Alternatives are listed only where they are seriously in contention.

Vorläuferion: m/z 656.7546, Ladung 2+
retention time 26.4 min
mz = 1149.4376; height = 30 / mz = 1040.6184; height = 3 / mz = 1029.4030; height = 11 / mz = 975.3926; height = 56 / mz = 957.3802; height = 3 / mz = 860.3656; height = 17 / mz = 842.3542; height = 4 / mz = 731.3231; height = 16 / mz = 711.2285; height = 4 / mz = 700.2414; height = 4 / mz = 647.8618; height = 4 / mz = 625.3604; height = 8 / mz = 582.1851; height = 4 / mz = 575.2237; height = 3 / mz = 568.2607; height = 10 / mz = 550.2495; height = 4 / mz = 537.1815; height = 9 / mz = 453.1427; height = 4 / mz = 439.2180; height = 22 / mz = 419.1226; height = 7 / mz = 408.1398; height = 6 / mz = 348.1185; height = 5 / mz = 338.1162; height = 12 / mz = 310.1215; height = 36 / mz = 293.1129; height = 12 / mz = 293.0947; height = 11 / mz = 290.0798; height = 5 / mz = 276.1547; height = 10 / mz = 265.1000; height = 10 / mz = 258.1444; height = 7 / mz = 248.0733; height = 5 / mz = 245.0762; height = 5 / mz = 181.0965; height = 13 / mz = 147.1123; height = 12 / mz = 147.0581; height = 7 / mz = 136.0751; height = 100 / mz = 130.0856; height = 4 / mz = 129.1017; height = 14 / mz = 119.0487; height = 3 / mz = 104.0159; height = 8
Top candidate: YC[+71.0371]DEYEYEK
Probability: 90%
Lower-ranked matches: -
Mods: propionamide on C2 | Elemental formula: C58H77N11O22S | Precursor error: -1.4 ppm | Bond coverage: 8 of 8 | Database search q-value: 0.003 | Precursor neutral mass: 1311.495 Da | Order not shown by the fragments: none
Annotation:
- 129.1017: y1-H2O
- 130.0856: y1-NH3
- 136.0751: imm(Y)
- 147.1123: y1
- 245.0762: internal DE
- 258.1444: y2-H2O
- 276.1547: y2
- 290.0798: internal C[+71.0371]D
- 293.1129: internal EY
- 310.1215: a2
- 338.1162: b2
- 408.1398: internal DEY
- 419.1226: internal C[+71.0371]DE
- 439.2180: y3
- 453.1427: b3
- 537.1815: internal DEYE
- 550.2495: y4-H2O
- 568.2607: y4
- 575.2237: y8++
- 582.1851: b4
- 731.3231: y5
- 842.3542: y6-H2O
- 860.3656: y6
- 957.3802: y7-H2O
- 975.3926: y7
- 1149.4376: y8

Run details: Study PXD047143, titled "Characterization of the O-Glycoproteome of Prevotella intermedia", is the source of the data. Species sampled: Prevotella intermedia ATCC 25611 = DSM 20706. Sample details: strain: ATCC 25611. Peptides were generated by digestion with trypsin. Data acquired on Orbitrap Fusion Lumos.